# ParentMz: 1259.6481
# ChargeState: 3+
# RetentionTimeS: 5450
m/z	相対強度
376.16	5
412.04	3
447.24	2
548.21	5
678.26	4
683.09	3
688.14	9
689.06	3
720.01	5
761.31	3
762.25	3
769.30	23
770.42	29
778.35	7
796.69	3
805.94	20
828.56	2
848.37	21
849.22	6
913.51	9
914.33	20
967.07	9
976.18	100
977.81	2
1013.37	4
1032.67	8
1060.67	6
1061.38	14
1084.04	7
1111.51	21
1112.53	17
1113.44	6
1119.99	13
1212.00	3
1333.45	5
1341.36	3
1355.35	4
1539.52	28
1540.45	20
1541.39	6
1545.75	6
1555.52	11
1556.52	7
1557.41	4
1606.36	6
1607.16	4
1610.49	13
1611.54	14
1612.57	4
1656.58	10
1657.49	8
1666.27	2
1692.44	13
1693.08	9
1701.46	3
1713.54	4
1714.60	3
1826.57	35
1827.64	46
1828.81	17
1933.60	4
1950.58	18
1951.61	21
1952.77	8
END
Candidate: [+229.1629]-VC[+57.0215]AQPDLVNETVTGLPDGAAPTGTEYETLTAK[+229.1629], probability 0.90
PTMs: a TMT 6/10/11-plex tag on the N-terminus, carbamidomethylation on C2 and a TMT 6/10/11-plex tag on K32; Elemental formula: C158[13C]8H268N38[15N]2O57S; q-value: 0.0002; Protein: Kinesin-like protein KIF21B (Kif21b, Q9QXL1); Position in protein: 238-269; Measured neutral mass: 3775.922 Da; Order taken from the database: V1-Q4, P5-L7, V8-E10, T11-V12, P16-A19, P21-T22, G23-E27, T28-L29
Peak annotations: y1 = 376.16 | y2 = 447.24 | y3 = 548.21 | b4 = 688.14 | b4 M+1 = 689.06 | y5 = 762.25 | y12^2 = 770.42 | y13^2 = 805.94 | y17-H2O^2 or y17-NH3^2 = 967.07 | y17^2 = 976.18 | b7 = 1013.37 | y18^2 = 1032.67 | y19^2 = 1061.38 | b19^2 = 1084.04 | y20^2 = 1111.51 | b20^2 = 1119.99 | y10 = 1341.36 | b10 = 1355.35 | y12 = 1539.52 | y12 M+1 = 1540.45 | b12 = 1555.52 | b12 M+1 = 1556.52 | y13 = 1610.49 | y13 M+1 = 1611.54 | b13 = 1656.58 | b13 M+1 = 1657.49 | b14 = 1713.54 | b14 M+1 = 1714.60 | b15 = 1826.57 | b15 M+1 = 1827.64 | y17 = 1950.58 | y17 M+1 = 1951.61

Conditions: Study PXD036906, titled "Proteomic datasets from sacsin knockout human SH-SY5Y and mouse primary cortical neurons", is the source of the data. Source species: Mus musculus. The protein sample was treated with trypsin for digestion. Fragmentation by CID. Low-resolution MS/MS; allow 0.5 m/z on fragment masses.